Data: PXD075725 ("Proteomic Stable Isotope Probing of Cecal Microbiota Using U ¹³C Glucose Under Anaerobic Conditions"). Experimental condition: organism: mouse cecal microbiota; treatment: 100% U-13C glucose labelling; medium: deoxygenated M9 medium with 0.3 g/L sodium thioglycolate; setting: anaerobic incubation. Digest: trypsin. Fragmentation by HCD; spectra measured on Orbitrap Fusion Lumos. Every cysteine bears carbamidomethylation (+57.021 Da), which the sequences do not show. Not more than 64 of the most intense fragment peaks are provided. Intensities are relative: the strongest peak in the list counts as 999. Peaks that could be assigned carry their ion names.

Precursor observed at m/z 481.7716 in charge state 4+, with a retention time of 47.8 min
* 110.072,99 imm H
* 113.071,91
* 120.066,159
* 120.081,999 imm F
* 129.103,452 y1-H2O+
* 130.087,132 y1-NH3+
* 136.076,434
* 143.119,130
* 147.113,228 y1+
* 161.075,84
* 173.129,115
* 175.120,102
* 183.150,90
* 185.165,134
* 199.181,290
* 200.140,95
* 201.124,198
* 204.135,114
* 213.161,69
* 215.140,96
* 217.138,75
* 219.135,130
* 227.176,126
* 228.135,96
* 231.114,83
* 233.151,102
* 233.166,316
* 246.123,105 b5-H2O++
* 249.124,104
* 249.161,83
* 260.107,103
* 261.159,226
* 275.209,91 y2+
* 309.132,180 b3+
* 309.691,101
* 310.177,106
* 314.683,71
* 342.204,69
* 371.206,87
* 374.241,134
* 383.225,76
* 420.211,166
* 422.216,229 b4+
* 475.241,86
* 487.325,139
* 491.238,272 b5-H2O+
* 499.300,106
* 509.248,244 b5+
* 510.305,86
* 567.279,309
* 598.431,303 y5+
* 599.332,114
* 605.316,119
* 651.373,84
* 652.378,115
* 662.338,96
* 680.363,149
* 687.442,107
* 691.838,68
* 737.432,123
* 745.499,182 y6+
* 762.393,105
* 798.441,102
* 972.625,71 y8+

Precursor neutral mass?
Computed: 1923.057 Da. Method: (m/z − 1.00728) × 4.

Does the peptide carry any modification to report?
Nope.

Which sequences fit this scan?
HGNLSINSENIFPIIKK
Assignment confidence: 0.99

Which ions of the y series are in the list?
y1, y2, y5, y6 and y8.

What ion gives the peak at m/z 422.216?
Identity of m/z 422.216: b4+ - the first 4 residues (HGNL), charge 1+.

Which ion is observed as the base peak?
m/z 120.081 represents imm F, namely the immonium ion of phenylalanine.